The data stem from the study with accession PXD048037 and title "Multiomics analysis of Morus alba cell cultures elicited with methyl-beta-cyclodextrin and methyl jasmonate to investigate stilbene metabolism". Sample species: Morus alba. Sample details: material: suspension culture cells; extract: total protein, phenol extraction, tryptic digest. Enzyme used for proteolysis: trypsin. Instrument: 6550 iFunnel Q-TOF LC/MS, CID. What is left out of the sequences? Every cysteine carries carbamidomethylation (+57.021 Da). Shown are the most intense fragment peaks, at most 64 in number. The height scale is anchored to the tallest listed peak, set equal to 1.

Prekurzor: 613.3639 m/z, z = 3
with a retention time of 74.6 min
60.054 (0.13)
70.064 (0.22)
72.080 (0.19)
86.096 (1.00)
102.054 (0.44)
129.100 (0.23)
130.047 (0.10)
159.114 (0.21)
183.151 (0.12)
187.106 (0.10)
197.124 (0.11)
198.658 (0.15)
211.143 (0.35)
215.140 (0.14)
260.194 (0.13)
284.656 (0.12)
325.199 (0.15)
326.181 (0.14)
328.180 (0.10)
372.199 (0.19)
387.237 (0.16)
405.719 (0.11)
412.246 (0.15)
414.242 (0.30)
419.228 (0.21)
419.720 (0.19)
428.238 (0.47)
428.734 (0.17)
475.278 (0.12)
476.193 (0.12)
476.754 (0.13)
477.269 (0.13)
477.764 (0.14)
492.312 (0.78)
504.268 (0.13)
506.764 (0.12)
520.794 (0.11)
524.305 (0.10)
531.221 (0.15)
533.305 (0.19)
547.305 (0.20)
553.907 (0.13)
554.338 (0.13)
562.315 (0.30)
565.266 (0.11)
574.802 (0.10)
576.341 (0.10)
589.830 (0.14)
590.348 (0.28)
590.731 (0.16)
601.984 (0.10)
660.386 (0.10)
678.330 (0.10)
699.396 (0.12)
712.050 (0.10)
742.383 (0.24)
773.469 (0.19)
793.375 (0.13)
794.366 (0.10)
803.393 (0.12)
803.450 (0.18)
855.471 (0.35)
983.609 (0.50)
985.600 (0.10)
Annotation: [(260.194, "y2"), (547.305, "y5"), (660.386, "y6"), (773.469, "y7"), (387.237, "y7^2"), (983.609, "y9"), (492.312, "y9^2"), (742.383, "b6"), (855.471, "b7"), (428.238, "b7^2"), (533.305, "b9^2"), (129.100, "y1-H2O"), (419.228, "b7-H2O^2"), (419.720, "b7-NH3^2"), (524.305, "b9-H2O^2"), (211.143, "internal LP"), (70.064, "immonium P"), (86.096, "immonium L/I"), (102.054, "immonium E")]
Assignment: RKAEQELPLILSAELK (high)
Formula: C82H144N22O25
Theoretical neutral mass: 1837.0673 Da
Error: +1.4 ppm
Backbone bonds with an ion: 6 of 15
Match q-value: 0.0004
Protein: VOC domain-containing protein (L484_015849, W9RDZ4)
Position in protein: 58-73
Observed mass: 1837.070 Da